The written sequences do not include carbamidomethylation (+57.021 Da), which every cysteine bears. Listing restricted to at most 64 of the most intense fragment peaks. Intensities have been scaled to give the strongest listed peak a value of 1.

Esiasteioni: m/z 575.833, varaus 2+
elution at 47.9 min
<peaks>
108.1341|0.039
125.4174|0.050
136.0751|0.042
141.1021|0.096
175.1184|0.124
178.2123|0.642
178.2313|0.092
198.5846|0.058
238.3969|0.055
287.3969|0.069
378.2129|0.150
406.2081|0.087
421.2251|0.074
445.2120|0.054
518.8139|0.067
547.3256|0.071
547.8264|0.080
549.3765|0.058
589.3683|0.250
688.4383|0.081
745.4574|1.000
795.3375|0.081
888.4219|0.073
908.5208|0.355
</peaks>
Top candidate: K[GG]YGVTTIVR [moderate, 70%] / K[GG]YGVTTLVR [very low, 30%]
Mass alone cannot separate the I and L versions.
Observed mass: 1149.651 Da
Matched peaks, taking the likeliest candidate:
136.0751: imm(Y)
175.1184: y1
378.2129: a2
406.2081: b2
589.3683: y5
688.4383: y6
745.4574: y7
908.5208: y8

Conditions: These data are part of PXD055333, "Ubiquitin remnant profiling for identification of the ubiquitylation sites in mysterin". Derived from Homo sapiens. Protease used: trypsin. Fragmentation by HCD; spectra measured on Orbitrap Fusion Lumos.